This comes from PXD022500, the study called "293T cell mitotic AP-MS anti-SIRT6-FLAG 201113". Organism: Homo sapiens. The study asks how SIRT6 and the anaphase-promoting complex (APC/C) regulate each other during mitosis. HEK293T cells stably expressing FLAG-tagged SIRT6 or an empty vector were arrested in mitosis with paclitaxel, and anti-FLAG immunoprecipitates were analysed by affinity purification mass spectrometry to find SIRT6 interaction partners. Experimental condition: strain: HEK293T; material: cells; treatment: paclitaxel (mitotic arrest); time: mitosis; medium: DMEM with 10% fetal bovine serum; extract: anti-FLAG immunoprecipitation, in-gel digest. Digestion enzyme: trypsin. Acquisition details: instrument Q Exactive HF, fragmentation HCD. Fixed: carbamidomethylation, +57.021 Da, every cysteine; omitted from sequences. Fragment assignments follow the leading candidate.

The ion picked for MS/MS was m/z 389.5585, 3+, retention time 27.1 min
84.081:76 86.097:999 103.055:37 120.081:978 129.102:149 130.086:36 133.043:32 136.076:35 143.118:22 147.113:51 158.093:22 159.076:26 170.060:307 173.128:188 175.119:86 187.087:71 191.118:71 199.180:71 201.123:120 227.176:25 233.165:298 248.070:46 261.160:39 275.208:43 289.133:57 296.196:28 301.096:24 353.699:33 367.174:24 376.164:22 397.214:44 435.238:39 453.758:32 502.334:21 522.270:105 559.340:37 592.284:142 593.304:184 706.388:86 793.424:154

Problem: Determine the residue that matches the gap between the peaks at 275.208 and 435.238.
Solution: Spacing 160.030 -> cysteine (C) with carbamidomethylation, residue mass 160.031.

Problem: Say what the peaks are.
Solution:
* 86.097 = immonium L/I
* 120.081 = immonium F
* 233.165 = a2
* 173.128 = internal-LS-28
* 593.304 = y5
* 793.424 = y7
* 129.102 = y1-18
* 201.123 = internal-LS
* 522.270 = y4
* 706.388 = y6
* 84.081 = immonium K-17
* 199.180 = internal-IL-28
* 289.133 = internal-CK
* 147.113 = y1
* 248.070 = internal-SC
* 397.214 = y7^2
* 275.208 = y2
* 261.160 = b2
* 435.238 = y3
* 130.086 = y1-17
* 353.699 = y6^2
* 133.043 = immonium C(cam)
* 453.758 = y8^2
* 159.076 = internal-AS
* 227.176 = internal-IL
* 376.164 = internal-SCK

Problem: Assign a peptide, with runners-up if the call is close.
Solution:
1) FILSLASCKK: high

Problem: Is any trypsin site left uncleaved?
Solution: The missed-cleavage count is 1, with no cut after K9.

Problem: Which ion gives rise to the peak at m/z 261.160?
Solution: The signal at m/z 261.160 is annotated b2: the first 2 residues (FI), charge 1+.

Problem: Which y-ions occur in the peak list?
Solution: y1, y2, y3, y4, y5, y6, y7 and y8.